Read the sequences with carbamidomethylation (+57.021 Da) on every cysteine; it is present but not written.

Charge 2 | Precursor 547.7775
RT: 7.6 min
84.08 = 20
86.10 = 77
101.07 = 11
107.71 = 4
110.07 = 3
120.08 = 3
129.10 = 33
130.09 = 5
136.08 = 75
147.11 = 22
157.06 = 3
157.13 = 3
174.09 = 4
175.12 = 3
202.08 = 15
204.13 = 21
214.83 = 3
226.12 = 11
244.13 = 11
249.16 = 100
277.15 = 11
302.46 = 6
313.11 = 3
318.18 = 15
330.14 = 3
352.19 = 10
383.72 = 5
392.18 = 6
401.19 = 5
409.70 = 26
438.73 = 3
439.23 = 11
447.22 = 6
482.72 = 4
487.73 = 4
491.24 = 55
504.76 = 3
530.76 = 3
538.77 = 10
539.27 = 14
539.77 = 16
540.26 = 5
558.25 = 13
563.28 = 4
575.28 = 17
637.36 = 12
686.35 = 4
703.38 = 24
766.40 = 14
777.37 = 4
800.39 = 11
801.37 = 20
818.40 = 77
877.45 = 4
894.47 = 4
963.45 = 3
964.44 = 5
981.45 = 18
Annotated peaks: y1 (147.11), y2 (204.13), y3 (318.18), y4 (447.22), y5 (575.28), y6 (703.38), y6^2+ (352.19), y7 (818.40), y7^2+ (409.70), y8 (981.45), y8^2+ (491.24), b2 (277.15), b3 (392.18), b6 (777.37), y1-H2O (129.10), y1-NH3 (130.09), y5-NH3 (558.25), y6-NH3 (686.35), y7-H2O (800.39), y7-NH3 (801.37), y7-NH3^2+ (401.19), y8-H2O (963.45), y8-NH3 (964.44), y8-NH3^2+ (482.72), a2 (249.16), prec-H2O^2+ (538.77), prec-NH3^2+ (539.27), internal-DK (244.13), K-NH3 immonium (84.08), L/I immonium (86.10), Q immonium (101.07), Y immonium (136.08), prec-NH3^2+ isotope (539.77)
Leading candidate: LYDKQENGK (firm)
PTMs: none; Elemental formula: C47H75N13O17; Calculated monoisotopic mass: 1093.5404 Da; Precursor mass error: +0.1 ppm; Matched intensity: 85%; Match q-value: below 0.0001; Protein's organism: Nasonia vitripennis; Neutral mass: 1093.540 Da; Stretches of unproven order: none

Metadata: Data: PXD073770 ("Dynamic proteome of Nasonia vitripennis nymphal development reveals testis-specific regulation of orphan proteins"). Taxonomy: Nasonia vitripennis. The protease here was trypsin. Instrument: Q Exactive HF.